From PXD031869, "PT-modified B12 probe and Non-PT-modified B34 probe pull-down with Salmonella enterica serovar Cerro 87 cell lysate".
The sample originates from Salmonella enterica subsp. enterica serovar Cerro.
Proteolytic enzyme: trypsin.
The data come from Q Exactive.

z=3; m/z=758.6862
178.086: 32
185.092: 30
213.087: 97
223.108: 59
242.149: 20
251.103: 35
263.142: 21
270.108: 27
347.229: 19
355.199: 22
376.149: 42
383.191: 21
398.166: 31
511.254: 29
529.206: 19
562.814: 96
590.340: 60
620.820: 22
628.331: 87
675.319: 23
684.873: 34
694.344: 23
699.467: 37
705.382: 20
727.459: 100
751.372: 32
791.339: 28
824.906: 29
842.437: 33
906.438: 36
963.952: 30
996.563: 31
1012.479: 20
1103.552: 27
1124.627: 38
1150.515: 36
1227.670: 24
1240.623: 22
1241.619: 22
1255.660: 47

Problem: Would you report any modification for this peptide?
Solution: No reportable modification.

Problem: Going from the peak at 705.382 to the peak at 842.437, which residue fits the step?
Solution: Peak-to-peak difference 137.055; matches histidine (H), residue mass 137.059.

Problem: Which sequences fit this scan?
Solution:
1. YSPDYFNFGNVQHDKDTVK (prob. 99%)

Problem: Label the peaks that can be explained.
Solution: 223.108 -> a2, 251.103 -> b2, 347.229 -> y3, 376.149 -> int. PDY, 620.820 -> y11 2+, 675.319 -> y17 3+, 705.382 -> y6, 751.372 -> y13 2+, 824.906 -> y14 2+, 842.437 -> y7, 906.438 -> y15 2+, 963.952 -> y16 2+, 1012.479 -> y17 2+, 1240.623 -> y11, 1241.619 -> y11 13C